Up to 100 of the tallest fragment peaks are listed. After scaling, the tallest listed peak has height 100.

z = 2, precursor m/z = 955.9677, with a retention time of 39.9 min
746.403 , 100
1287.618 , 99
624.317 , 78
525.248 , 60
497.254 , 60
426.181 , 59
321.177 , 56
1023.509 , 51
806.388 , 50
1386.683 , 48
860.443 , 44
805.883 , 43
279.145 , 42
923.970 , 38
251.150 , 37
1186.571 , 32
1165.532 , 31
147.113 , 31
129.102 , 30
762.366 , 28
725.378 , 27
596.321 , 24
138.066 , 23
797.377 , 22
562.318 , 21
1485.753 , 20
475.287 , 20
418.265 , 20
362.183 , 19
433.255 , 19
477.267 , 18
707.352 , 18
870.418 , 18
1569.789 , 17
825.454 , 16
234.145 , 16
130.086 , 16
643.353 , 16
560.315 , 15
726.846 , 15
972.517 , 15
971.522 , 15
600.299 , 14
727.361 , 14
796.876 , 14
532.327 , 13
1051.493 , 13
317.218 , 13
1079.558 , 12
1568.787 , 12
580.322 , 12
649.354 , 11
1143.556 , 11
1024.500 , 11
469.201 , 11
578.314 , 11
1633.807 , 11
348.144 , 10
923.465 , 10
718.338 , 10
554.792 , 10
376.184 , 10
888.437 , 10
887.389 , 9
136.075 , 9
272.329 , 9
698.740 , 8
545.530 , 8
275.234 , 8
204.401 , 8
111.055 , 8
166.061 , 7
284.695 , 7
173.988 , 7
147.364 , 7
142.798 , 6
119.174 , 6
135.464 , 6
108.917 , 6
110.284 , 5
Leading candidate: [Formyl]-HIM[Oxidation]VVTYYNPSSGTGIK 0.85 / anything else 0.15
Formula: C85H131N21O27S | Theoretical neutral mass: 1909.9244 Da | Matched intensity: 63% | Bonds covered: 15 of 16 | Neutral mass: 1909.921 Da | Stretches of unproven order: G15-I16
Identified fragments: 147.113 is y1; 317.218 is y3; 418.265 is y4; 475.287 is y5; 562.318 is y6; 649.354 is y7; 746.403 is y8; 860.443 is y9; 1023.509 is y10; 1186.571 is y11; 1287.618 is y12; 1386.683 is y13; 1485.753 is y14; 166.061 is b1; 279.145 is b2; 426.181 is b3; 525.248 is b4; 624.317 is b5; 1051.493 is b8; 1165.532 is b9; 129.102 is y1-H2O; 130.086 is y1-NH3; 1568.787 is y15-CH4SO; 362.183 is b3-CH4SO; 560.315 is b5-CH4SO; 707.352 is b6-H2O; 870.418 is b7-H2O; 138.066 is a1; 251.150 is a2; 497.254 is a4; 596.321 is a5; 923.970 is p-CH4SO²⁺; 136.075 is imm. Y; 1569.789 is y15-CH4SO iso1

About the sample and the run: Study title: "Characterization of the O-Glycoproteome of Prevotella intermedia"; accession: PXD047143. The origin of the sample is Prevotella intermedia ATCC 25611 = DSM 20706. For digestion, trypsin was used. Measurements were performed with Orbitrap Fusion Lumos as the instrument.